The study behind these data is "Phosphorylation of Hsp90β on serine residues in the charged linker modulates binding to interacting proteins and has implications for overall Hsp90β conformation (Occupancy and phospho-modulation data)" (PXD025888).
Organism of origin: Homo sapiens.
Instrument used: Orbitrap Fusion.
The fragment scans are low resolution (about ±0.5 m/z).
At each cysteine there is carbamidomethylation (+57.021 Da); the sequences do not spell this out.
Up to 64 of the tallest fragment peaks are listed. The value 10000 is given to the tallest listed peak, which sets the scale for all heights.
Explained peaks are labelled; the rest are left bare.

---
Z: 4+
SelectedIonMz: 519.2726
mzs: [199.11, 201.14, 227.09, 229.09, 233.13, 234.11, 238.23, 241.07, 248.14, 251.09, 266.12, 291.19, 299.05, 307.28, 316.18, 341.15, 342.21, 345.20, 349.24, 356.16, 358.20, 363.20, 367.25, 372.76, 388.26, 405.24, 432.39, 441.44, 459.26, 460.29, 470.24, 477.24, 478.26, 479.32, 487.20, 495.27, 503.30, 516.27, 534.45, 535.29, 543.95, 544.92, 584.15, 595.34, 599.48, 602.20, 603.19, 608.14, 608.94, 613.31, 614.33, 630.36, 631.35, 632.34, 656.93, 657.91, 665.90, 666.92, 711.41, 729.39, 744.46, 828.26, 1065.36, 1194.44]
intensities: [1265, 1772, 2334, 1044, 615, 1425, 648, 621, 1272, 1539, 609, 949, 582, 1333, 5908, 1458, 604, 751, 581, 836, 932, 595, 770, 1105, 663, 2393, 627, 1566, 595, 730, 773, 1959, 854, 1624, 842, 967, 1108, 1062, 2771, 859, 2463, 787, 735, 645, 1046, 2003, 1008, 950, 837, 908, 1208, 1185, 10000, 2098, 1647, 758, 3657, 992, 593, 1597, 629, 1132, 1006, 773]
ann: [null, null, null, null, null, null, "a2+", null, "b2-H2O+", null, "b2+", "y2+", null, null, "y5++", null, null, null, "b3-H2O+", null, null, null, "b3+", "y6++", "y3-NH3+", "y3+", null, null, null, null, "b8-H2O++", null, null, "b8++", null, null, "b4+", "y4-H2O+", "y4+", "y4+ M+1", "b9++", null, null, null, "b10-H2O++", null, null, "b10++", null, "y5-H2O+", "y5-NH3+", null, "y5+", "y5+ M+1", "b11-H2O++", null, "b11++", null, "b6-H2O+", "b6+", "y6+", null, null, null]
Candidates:
1) K[+8.0142]ETK[+8.0142]PEPMEEDLPENK[+8.0142]K[+8.0142] [near certain, 99%]
Modifications: a heavy SILAC label on K1, a heavy SILAC label on K4, a heavy SILAC label on K16 and a heavy SILAC label on K17
Monoisotopic mass: 2073.0606 Da
Protein match: Stress-induced-phosphoprotein 1 (STIP1, P31948)
Position in protein: 207-223
Order not shown by the fragments: K1-E2, P5-E6, P7-M8